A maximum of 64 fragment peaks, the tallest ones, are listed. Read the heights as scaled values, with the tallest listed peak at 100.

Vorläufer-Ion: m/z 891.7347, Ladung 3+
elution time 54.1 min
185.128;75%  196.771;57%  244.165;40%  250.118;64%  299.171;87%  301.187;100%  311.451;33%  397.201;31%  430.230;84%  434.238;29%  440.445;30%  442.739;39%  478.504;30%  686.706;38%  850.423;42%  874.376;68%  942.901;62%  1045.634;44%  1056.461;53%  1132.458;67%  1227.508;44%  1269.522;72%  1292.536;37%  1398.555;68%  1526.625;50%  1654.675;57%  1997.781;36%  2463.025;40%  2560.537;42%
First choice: LANYTNLTQGAQEHEEAEEDEGPK
Chance of being right: 90%
Modified residues: none; Matched intensity: 54%; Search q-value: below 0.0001; Source protein: Solute carrier family 12 member 7b (slc12a7b, A0A8C4HAU8); Position in protein: 133-156; Species: Dicentrarchus labrax; Order taken from the database: L1-A2, Y4-Q9, G10-A11, A17-D20, P23-K24
Ions assigned:
185.128: b(2)
244.165: y(2)
299.171: b(3)
301.187: y(3)
430.230: y(4)
874.376: y(8)
1056.461: b(19)-NH3++
1132.458: y(10)
1269.522: y(11)
1398.555: y(12)
1526.625: y(13)
1654.675: y(15)

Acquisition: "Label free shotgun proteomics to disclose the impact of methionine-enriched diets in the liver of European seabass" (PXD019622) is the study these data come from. Source species: Dicentrarchus labrax. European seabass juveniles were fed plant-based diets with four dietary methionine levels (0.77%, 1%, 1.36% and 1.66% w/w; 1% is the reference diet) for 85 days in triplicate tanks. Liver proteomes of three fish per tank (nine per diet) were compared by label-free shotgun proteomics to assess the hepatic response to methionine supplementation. The proteins underwent trypsin digestion. The instrument was Q Exactive.